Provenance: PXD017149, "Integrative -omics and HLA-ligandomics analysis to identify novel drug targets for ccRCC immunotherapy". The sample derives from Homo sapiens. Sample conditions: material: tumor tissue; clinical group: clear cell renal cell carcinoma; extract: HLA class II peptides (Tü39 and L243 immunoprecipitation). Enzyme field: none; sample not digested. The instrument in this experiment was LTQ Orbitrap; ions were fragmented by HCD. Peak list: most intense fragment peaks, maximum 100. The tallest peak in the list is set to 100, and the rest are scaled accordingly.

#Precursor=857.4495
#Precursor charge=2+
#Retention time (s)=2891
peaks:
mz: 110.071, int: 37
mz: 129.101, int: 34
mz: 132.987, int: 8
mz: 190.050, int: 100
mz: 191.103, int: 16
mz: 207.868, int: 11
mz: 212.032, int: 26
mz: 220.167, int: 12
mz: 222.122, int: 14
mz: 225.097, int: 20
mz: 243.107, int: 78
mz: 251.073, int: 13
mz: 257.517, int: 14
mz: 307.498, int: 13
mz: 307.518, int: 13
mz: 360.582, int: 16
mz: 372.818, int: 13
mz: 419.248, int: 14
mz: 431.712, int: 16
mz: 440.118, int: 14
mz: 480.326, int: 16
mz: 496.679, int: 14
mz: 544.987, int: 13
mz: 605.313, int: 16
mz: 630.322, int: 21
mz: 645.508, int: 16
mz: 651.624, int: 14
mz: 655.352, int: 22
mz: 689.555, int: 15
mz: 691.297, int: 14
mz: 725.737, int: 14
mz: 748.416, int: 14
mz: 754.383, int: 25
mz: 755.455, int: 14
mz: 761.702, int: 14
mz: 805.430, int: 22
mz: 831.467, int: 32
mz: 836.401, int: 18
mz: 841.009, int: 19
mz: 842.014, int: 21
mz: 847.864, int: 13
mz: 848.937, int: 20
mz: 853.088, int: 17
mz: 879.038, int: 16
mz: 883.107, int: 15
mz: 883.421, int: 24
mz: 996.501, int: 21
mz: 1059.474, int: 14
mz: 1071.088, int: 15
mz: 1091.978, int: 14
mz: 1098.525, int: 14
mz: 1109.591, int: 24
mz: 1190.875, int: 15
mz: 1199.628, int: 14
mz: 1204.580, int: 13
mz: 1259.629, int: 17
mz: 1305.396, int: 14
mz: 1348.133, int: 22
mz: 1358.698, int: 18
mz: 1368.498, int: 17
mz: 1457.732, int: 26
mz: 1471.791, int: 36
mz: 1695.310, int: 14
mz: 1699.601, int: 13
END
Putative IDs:
1. KQGYQLIEGNQVLHS [0.99]
Modifications: none; Formula: C75H120N22O24; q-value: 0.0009; Protein: Complement C1r subcomponent (C1R, P00736); Protein positions: 339-353; Residues the ladder does not order: K1-Q2, G3-Q5, G9-Q11, H14-S15
Ion assignments: 110.071 -> H immonium | 225.097 -> y2-H2O | 243.107 -> y2 | 630.322 -> b11(2+) | 754.383 -> y7 | 831.467 -> b7 | 848.937 -> prec-NH3(2+) | 883.421 -> y8 | 996.501 -> y9 | 1109.591 -> y10 | 1259.629 -> b11 | 1358.698 -> b12 | 1457.732 -> y13 | 1471.791 -> b13